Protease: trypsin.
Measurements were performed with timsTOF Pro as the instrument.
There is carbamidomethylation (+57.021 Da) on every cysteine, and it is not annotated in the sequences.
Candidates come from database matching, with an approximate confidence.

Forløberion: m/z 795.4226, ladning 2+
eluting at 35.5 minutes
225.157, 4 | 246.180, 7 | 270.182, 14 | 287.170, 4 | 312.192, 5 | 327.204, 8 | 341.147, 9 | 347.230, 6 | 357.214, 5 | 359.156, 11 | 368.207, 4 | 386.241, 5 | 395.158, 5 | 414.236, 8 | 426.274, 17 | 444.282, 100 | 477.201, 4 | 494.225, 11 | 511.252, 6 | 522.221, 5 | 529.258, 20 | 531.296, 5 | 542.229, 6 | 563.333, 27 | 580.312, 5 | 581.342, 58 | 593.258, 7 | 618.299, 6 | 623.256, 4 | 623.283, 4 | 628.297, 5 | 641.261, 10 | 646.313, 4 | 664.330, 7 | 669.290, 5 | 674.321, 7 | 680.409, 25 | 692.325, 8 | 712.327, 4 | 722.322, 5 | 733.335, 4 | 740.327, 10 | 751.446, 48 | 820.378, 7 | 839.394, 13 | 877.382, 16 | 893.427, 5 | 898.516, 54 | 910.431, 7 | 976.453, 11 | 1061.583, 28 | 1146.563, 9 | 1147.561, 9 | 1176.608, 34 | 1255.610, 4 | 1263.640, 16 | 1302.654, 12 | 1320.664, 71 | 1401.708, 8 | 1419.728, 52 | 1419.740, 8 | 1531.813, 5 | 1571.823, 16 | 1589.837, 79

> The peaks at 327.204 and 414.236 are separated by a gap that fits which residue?
The peaks are 87.032 apart, matching serine (S) with residue mass 87.032.

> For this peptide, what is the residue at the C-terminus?
Lysine, written K.

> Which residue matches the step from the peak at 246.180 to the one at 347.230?
A difference of 101.050 is observed; it matches threonine (T), residue mass 101.048.

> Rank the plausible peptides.
GLVGSDYFAVHPTVK, secure, 99%

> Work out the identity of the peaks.
246.18 [y2], 347.23 [y3], 444.28 [y4], 581.34 [y5], 680.41 [y6], 751.45 [y7], 898.52 [y8], 1061.58 [y9], 531.30 [y9^2+], 1176.61 [y10], 1263.64 [y11], 1320.66 [y12], 1419.73 [y13], 270.18 [b3], 327.20 [b4], 414.24 [b5], 529.26 [b6], 692.33 [b7], 839.39 [b8], 910.43 [b9], 1146.56 [b11], 426.27 [y4-H2O], 563.33 [y5-H2O], 1302.65 [y12-H2O], 1401.71 [y13-H2O], 511.25 [b6-H2O], 674.32 [b7-H2O], 386.24 [a5], 664.33 [a7], 1589.84 [p], 357.21 [int. LVGS], 359.16 [int. VGSD], 1147.56 [b11 M+1]